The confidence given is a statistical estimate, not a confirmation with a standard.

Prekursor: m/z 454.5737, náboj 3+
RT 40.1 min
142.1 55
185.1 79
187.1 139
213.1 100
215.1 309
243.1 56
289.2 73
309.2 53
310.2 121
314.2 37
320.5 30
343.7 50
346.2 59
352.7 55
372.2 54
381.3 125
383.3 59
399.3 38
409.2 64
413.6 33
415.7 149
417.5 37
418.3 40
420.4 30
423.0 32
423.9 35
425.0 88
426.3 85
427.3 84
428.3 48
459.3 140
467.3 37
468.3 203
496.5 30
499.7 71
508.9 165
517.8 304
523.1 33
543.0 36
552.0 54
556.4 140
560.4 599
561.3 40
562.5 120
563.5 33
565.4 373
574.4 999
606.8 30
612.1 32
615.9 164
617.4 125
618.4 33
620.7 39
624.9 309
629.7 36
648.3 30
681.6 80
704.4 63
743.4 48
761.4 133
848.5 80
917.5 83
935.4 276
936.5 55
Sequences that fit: {"ITLVSSGSGT(-h2o)MGAAK": "70%", "other": "30%"}
Labelled peaks:
mz,ion
187.1,a2
215.1,b2
289.2,y3
309.2,y7^2
310.2,b3-H2O
346.2,y4
352.7,y8^2
381.3,y9^2
415.7,y10-H2O^2
425.0,y10^2
459.3,y5-H2O or y11-H2O^2
468.3,y11^2
508.9,b11^2 or y12-H2O^2
517.8,y12^2
560.4,y6
561.3,y6+i
565.4,y13-H2O^2
574.4,y13^2
615.9,y14-H2O^2
617.4,y7
618.4,y7+i
624.9,y14^2
704.4,y8
743.4,y9-H2O
761.4,y9
848.5,y10
917.5,y11-H2O
935.4,y11
936.5,y11+i

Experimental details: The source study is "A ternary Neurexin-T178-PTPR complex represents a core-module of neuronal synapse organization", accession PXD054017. Species listed for the study: Mus musculus and Rattus norvegicus. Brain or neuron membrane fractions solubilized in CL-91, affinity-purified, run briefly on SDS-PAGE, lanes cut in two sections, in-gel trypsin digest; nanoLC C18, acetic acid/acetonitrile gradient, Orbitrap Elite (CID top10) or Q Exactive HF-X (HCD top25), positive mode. For digestion, trypsin was used. How were the ions fragmented? By CID. MS2 resolution: low (0.5 m/z tolerance).